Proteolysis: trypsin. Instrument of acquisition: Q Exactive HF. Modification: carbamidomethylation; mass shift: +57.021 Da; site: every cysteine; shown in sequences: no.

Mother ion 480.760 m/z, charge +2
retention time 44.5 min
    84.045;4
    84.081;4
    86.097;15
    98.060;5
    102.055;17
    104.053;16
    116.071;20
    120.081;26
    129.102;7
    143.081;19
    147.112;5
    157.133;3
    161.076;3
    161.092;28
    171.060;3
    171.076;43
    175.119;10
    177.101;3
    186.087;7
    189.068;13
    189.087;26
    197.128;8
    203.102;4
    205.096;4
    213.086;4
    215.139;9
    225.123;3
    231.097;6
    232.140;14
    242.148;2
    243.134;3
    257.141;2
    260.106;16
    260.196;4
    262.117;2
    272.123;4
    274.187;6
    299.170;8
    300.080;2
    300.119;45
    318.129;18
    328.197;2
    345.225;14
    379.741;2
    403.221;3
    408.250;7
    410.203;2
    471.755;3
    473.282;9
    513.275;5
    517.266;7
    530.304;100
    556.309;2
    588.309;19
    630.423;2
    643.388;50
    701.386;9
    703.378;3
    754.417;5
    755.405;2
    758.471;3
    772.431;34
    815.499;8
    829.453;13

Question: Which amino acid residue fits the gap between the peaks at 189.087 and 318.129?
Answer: The residue mass of glutamate (E) is 129.043, which matches the gap of 129.042.

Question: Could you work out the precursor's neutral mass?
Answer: Using (m/z − 1.00728) × 2, the mass is 959.505 Da.

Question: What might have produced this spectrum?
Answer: STEIGQLGR (99%)

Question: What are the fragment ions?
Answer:
175.119	y1
232.140	y2
345.225	y3
473.282	y4
530.304	y5
643.388	y6
772.431	y7
189.087	b2
318.129	b3
328.197	y3-17
513.275	y5-17
257.141	y5-17^2
754.417	y7-18
755.405	y7-17
171.076	b2-18
300.119	b3-18
161.092	a2
471.755	p-18^2
186.087	internal GQ
203.102	internal TE-28
213.086	internal TE-18
215.139	internal EI-28
225.123	internal EI-18
231.097	internal TE
242.148	internal QL
243.134	internal EI
299.170	internal IGQ
84.045	imm E-18
86.097	imm L/I
102.055	imm E